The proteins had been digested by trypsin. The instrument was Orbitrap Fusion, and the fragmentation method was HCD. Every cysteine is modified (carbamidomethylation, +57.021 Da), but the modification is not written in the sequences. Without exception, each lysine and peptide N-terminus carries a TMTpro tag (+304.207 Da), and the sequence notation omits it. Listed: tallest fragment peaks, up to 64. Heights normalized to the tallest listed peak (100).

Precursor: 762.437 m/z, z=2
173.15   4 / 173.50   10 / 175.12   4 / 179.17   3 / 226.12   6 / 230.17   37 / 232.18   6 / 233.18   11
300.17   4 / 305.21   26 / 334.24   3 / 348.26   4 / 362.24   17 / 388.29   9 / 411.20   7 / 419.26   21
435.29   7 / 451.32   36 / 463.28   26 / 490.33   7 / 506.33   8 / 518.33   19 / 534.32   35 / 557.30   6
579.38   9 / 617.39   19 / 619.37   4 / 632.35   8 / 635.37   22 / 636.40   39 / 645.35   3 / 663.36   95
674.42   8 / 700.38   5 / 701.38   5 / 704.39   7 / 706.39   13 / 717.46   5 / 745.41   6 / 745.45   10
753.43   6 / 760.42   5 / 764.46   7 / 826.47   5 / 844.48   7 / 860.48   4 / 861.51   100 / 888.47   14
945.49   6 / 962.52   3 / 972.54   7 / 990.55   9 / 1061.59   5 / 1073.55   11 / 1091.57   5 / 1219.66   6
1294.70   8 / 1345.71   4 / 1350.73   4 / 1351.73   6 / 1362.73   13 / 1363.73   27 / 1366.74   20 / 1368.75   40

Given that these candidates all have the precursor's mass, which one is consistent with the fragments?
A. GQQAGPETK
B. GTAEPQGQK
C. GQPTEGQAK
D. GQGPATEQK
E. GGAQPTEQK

Candidate B. Totals of matched b and y ions: 3 for A, 15 for B, 3 for C, 5 for D and 6 for E.

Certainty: almost certain
Peak assignments: internal PQ (226.12), intact tag (305.21), a1 (334.24), b1 (362.24), internal PQGQ (411.20), a2 (435.29), y1 (451.32), b2 (463.28), a3 (506.33), b3 (534.32), y2 (579.38), y3-NH3 (619.37), a4 (635.37), y3 (636.40), b4-H2O (645.35), b4 (663.36), precursor-H2O(2+) (753.43), b5 (760.42), y4 (764.46), y5-NH3 (844.48), a6 (860.48), y5 (861.51), b6 (888.47), b7 (945.49), y6-H2O (972.54), y6 (990.55), y7 (1061.59), b8 (1073.55)